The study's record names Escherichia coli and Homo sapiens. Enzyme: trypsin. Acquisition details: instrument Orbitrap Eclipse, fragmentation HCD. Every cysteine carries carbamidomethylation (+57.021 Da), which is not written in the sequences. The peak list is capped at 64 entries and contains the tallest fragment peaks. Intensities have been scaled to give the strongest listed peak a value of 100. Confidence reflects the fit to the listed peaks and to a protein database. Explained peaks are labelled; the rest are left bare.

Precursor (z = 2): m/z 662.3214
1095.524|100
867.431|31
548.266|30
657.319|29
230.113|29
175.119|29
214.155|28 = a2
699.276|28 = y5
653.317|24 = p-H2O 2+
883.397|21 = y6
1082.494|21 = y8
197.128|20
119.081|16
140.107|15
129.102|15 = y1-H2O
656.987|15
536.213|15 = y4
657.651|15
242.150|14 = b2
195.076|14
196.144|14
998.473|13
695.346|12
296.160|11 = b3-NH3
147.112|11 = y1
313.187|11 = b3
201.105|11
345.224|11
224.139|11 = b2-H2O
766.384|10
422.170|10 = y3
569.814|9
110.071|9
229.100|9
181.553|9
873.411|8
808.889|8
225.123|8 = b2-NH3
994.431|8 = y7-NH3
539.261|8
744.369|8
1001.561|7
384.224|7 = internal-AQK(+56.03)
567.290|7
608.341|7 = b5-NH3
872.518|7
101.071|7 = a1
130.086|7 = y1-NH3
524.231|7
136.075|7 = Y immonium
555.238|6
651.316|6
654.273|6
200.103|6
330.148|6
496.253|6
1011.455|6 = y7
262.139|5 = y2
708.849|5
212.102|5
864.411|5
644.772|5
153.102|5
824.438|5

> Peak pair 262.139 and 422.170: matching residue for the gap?
The difference is 160.031, which corresponds to cysteine (C) with carbamidomethylation, residue mass 160.031.

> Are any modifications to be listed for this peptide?
Yes - propionylation on K5.

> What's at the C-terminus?
Lysine (K)

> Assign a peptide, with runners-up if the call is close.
{"QLAQK(+56.03)YNCDK": 0.90}